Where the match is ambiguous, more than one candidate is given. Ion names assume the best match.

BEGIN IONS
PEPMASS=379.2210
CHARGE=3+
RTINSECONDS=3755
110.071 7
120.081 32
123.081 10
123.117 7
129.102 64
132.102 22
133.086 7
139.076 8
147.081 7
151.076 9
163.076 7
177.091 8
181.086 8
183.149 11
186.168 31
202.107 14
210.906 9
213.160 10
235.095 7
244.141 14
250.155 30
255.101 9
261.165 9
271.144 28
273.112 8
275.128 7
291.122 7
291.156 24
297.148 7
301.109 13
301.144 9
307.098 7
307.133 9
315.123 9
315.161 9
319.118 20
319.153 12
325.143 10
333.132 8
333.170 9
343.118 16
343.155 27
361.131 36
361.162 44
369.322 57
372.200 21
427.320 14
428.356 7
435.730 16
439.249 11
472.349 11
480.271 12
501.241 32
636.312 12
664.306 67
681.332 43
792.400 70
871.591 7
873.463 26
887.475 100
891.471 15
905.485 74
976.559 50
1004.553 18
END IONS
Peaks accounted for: 132.102 y1, 213.160 y2-H2O, 244.141 b2, 372.200 b3, 472.349 y4, 501.241 b4, 636.312 a5, 664.306 b5, 792.400 b6, 887.475 b7-H2O, 905.485 b7, 976.559 a8, 1004.553 b8
Rank 1: RSQEYKIVL (secure, 99%)
Mods: none; Chemical formula: C51H86N14O15; Monoisotopic mass: 1134.6397 Da; Error: +1.3 ppm; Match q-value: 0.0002; From protein: Sorting nexin-17 (SNX17, Q15036); Order not shown by the fragments: R1-S2

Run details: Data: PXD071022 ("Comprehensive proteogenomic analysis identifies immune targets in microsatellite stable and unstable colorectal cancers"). Taxonomy: Homo sapiens. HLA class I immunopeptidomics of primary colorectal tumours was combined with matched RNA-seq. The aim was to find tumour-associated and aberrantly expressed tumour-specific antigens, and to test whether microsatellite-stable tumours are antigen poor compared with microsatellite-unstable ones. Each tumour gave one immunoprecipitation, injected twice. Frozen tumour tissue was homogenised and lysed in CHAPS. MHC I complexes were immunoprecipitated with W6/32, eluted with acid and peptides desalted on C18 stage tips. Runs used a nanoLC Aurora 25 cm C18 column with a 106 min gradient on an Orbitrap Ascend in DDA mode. Protease treatment was omitted before the peptides were measured. Acquired on Orbitrap Ascend.